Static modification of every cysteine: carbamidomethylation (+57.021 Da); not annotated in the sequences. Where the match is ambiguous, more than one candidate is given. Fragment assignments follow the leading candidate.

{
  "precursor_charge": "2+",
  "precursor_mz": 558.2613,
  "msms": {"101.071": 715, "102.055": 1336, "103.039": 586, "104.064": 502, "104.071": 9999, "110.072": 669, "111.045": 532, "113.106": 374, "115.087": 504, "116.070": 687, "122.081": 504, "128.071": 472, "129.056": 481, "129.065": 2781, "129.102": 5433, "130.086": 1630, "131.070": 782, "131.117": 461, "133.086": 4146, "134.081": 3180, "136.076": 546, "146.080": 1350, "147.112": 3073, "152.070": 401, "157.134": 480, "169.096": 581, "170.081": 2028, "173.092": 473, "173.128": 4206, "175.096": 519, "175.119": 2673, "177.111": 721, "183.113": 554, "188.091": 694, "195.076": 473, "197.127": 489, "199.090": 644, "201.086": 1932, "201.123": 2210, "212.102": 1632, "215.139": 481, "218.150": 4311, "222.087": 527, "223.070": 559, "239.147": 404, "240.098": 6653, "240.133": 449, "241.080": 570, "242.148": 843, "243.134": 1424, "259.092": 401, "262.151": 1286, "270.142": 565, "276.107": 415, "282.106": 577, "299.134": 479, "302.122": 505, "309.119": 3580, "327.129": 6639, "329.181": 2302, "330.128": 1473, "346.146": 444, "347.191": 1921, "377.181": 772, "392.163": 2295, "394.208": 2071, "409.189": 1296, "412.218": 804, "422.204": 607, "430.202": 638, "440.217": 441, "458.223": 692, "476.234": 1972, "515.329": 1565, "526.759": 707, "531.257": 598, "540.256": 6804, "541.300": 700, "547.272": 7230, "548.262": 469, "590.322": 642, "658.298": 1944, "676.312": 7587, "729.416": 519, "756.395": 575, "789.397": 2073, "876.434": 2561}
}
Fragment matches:
mz,ion
101.071,Imm-Q
102.055,Imm-E
129.102,y1-H2O
130.086,y1-NH3
147.112,y1
173.092,int. EA-CO
201.086,int. EA
201.123,y2-NH3
212.102,a2
215.139,int. LE-CO
218.150,y2
222.087,b2-H2O
223.070,b2-NH3
240.098,b2
241.080,int. EE-H2O
243.134,int. LE
259.092,int. EE
299.134,a3
309.119,b3-H2O
327.129,b3
329.181,y3-H2O
330.128,int. EAE
347.191,y3
412.218,a4
422.204,b4-H2O
430.202,y8-NH3 2+
440.217,b4
458.223,y4-H2O
476.234,y4
547.272,y5
658.298,y6-H2O
676.312,y6
789.397,y7
876.434,y8
Peptide call: [Gln->pyro-Glu]-QQSLEAEEAK
Reliability: probable, 90%
Also possible: none found
Chemical formula: C46H74N12O20
Theoretical neutral mass: 1114.5142 Da
Mass error: -5.5 ppm
Cleavages seen: 8 of 9
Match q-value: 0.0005
Protein match: Drebrin (Dbn1, Q9QXS6)
Location: 239-248

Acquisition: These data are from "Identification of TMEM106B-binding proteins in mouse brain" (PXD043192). The sample was prepared from Mus musculus. The sample: material: brain; extract: anti-TMEM106B immunoprecipitate. enzyme=trypsin. Acquisition instrument: Q Exactive.